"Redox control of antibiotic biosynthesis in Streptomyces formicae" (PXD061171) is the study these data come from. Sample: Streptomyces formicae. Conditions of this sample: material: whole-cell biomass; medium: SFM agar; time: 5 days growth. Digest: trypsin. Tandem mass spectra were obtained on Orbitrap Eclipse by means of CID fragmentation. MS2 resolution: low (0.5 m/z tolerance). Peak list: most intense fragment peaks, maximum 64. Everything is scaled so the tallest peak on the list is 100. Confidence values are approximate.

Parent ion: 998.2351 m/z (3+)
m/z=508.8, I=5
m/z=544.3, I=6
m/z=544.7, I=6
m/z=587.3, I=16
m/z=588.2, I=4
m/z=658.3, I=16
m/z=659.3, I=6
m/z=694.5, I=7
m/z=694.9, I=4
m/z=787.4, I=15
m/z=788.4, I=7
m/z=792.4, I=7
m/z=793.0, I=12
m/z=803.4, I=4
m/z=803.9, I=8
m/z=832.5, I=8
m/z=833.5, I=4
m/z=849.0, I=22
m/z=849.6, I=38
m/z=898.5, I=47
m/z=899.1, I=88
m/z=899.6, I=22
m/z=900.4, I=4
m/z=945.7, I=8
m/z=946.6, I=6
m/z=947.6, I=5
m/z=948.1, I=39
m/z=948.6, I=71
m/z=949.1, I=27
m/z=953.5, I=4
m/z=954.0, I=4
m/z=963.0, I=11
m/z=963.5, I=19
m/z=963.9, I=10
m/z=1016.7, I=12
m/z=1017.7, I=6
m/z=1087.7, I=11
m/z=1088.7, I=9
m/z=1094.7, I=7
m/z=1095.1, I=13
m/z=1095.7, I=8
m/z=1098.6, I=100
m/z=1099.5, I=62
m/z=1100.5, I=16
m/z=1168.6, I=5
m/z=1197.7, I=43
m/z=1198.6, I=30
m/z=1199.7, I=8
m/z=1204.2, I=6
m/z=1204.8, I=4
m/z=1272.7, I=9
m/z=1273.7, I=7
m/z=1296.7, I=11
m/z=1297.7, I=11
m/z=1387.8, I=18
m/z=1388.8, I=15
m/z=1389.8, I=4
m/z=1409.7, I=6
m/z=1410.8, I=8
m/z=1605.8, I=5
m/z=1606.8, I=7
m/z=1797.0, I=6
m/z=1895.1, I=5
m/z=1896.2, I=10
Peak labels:
ion	m/z
b_7^2	508.8
b_8^2	544.3
y_5	587.3
y_5 iso1	588.2
y_6	658.3
y_6 iso1	659.3
y_7	787.4
y_7 iso1	788.4
b_13^2	792.4
y_15^2	803.9
b_5	832.5
b_5 iso1	833.5
b_14^2	849.0
b_15^2	898.5
b_6	945.7
b_6 iso1	946.6
b_16^2	948.6
y_18^2	953.5
b_7	1016.7
b_7 iso1	1017.7
b_8	1087.7
b_8 iso1	1088.7
b_19-H2O^2	1094.7
y_10	1098.6
y_10 iso1	1099.5
y_11	1197.7
y_11 iso1	1198.6
b_10	1272.7
b_10 iso1	1273.7
y_12	1296.7
b_11	1387.8
b_11 iso1	1388.8
y_13	1409.7
y_15	1605.8
b_16	1895.1
Best match: [TMTpro]-LTTLVLAAGQDPVLVVPTLEAPDAER, probability 0.99
Monoisotopic mass: 2991.6817 Da
Error: +0.6 ppm
Explained intensity: 60%
Cleavages seen: 13 of 25
From protein: Putative dipeptidase (KY5_6303, A0A291QHY0)
Protein positions: 63-88
Organism: Streptomyces formicae